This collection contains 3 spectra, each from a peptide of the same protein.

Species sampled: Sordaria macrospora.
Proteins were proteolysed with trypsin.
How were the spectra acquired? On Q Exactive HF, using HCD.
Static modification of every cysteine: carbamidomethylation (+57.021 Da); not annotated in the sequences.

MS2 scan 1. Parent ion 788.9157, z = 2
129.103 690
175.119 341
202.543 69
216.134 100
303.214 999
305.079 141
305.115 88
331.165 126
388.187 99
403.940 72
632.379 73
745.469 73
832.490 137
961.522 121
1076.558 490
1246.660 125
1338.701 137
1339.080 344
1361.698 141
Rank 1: SKDGIDESLTLDKR
Reliability: near certain, 99%
Annotated peaks:
y1 175.119
b2 216.134
y2 303.214
b3 331.165
b4 388.187
y5 632.379
y6 745.469
y7 832.490
y8 961.522
y9 1076.558
y11 1246.660
y12 1361.698

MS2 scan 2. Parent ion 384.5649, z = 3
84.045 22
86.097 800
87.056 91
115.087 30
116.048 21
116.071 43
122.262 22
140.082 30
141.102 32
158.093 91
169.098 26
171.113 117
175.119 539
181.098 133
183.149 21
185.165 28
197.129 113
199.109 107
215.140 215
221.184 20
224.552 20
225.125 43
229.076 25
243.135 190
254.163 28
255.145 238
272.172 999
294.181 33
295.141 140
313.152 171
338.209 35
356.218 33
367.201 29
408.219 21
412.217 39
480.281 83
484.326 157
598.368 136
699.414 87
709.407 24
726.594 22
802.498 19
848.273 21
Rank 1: ELLPTNVIPR
Reliability: near certain, 99%
Annotated peaks:
immonium E-H2O 84.045
immonium L/I 86.097
immonium N 87.056
y1-NH3 158.093
PT-CO internal 171.113
y1 175.119
PT-H2O internal 181.098
PT internal 199.109
a2 215.140
b2-H2O 225.125
b2 243.135
y2-H2O 254.163
y2-NH3 255.145
y2 272.172
PTN-H2O internal 295.141
PTN internal 313.152
b3-H2O 338.209
b3 356.218
PTNV internal 412.217
y4 484.326
y5 598.368
y6 699.414

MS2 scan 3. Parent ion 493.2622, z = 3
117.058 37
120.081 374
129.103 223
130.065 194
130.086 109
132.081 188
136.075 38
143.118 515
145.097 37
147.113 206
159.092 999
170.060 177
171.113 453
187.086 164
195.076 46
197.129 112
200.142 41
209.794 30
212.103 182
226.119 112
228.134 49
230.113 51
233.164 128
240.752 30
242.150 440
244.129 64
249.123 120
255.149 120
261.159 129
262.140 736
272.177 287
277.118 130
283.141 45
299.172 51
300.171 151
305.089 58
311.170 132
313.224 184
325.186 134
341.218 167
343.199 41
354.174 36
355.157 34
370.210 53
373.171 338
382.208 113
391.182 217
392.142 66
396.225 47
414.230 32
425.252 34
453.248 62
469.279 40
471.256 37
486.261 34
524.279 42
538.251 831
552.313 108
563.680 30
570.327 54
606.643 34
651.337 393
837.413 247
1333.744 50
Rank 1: VAAVQTAWIFEDK
Reliability: near certain, 99%
Annotated peaks:
immonium F 120.081
y1-H2O 129.103
y1-NH3 130.086
a2 143.118
y1 147.113
immonium W 159.092
b2 171.113
y3-H2O²⁺ 187.086
QT-H2O internal 212.103
VQ internal 228.134
QT internal 230.113
IF-CO internal 233.164
b3 242.150
y2-H2O 244.129
FE-CO internal 249.123
IF internal 261.159
y2 262.140
WI-CO internal 272.177
FE internal 277.118
AVQ internal 299.172
WI internal 300.171
a4 313.224
b4 341.218
AAVQ internal 370.210
y3-H2O 373.171
y3 391.182
b5 469.279
y4 538.251
b6-H2O 552.313
b6 570.327
y5 651.337
y6 837.413

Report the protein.
Aminopeptidase (SMACR_00380, A0A8S8ZP02).

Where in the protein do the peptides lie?
ELLPTNVIPR (114-123), SKDGIDESLTLDKR (607-620), VAAVQTAWIFEDK (712-724).

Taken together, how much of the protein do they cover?
The sequence coverage is 37 of 972 residues, equal to 4%.